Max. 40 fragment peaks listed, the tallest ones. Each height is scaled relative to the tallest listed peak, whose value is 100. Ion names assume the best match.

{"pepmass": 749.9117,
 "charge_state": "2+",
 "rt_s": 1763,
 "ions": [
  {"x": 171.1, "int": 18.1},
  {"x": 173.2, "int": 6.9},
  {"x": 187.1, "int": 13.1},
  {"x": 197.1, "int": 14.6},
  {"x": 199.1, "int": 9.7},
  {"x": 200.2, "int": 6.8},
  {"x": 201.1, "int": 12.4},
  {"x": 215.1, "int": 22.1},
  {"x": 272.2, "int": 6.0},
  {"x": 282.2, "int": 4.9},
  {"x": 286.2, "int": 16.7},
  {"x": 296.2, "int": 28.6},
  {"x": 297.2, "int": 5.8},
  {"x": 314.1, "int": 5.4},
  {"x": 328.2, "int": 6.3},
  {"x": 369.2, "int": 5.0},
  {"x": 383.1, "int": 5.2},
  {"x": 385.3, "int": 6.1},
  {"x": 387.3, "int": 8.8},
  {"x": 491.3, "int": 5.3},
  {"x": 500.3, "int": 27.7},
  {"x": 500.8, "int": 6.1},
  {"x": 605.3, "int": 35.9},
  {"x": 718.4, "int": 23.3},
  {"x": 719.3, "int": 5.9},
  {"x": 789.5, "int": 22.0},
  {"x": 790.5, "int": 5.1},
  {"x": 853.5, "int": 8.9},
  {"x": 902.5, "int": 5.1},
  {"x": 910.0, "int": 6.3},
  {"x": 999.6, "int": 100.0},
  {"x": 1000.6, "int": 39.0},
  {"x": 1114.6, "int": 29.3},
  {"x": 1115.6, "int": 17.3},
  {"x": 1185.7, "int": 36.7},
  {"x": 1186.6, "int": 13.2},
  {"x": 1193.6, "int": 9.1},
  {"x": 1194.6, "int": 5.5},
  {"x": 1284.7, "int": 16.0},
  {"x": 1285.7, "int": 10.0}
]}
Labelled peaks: y5 at 491.3 | y7 at 605.3 | y8 at 718.4 | y9 at 789.5 | y10 at 902.5 | y11 at 999.6 | y12 at 1114.6 | y13 at 1185.7 | y14 at 1284.7 | b2 at 215.1 | b3 at 314.1 | b4 at 385.3 | b5 at 500.3 | b2-18 at 197.1 | b3-18 at 296.2 | a2 at 187.1 | a3 at 286.2 | y8 isotope at 719.3 | y9 isotope at 790.5 | y11 isotope at 1000.6 | y12 isotope at 1115.6 | y13 isotope at 1186.6 | y14 isotope at 1285.7
Call: ITVADPLAIGGTAGDK (high, 99%)
Modified residues: none
Molecular formula: C65H111N17O23
Theoretical neutral mass: 1497.8039 Da
Precursor error: +3.3 ppm
Explained intensity: 79%
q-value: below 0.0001
Source protein: DNA polymerase (Nmar_0948, A9A2D3)
Residues: 96-111
Organism: Nitrosopumilus maritimus
Observed mass: 1497.809 Da
Stretches of unproven order: I1-T2, T12-K16

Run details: Material from Nitrosopumilus maritimus SCM1 was analysed. Sample details: strain: SCM1; material: whole cells; medium: trace metal clean medium with 1 mM ammonia. The protein sample was treated with trypsin for digestion. Spectra from Orbitrap Fusion. The fragment scans are low resolution (about ±0.5 m/z).